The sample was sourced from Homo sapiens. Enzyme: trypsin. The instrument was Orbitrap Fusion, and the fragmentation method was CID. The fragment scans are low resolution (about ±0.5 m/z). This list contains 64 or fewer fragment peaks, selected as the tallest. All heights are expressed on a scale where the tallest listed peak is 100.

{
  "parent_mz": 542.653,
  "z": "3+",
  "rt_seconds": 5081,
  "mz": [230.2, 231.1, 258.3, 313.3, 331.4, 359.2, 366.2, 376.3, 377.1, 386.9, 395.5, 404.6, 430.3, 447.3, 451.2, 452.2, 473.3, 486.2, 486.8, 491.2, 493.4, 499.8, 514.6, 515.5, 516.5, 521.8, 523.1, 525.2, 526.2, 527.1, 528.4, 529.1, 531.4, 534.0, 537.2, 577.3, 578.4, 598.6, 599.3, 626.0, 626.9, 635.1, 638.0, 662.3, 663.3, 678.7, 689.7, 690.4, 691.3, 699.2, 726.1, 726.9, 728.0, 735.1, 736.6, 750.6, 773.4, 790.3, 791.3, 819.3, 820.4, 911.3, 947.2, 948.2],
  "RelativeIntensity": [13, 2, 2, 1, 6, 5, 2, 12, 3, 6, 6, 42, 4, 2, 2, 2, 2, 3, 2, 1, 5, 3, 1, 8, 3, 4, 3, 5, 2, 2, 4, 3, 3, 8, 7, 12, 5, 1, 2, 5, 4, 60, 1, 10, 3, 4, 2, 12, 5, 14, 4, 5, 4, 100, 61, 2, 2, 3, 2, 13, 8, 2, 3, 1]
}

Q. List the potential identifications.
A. (tmt)-EAFLEQFRK(tmt)
Match confidence: firm
Close rivals: none found

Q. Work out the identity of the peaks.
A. 376.3 (y1); 377.1 (y1 13C); 404.6 (y4(2+)); 430.3 (b2); 525.2 (y6(2+)); 577.3 (b3); 578.4 (b3 13C); 690.4 (b4); 691.3 (b4 13C); 819.3 (b5); 820.4 (b5 13C)

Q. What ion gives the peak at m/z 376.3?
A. m/z 376.3 corresponds to y1, i.e. the last residue (K), charge 1+.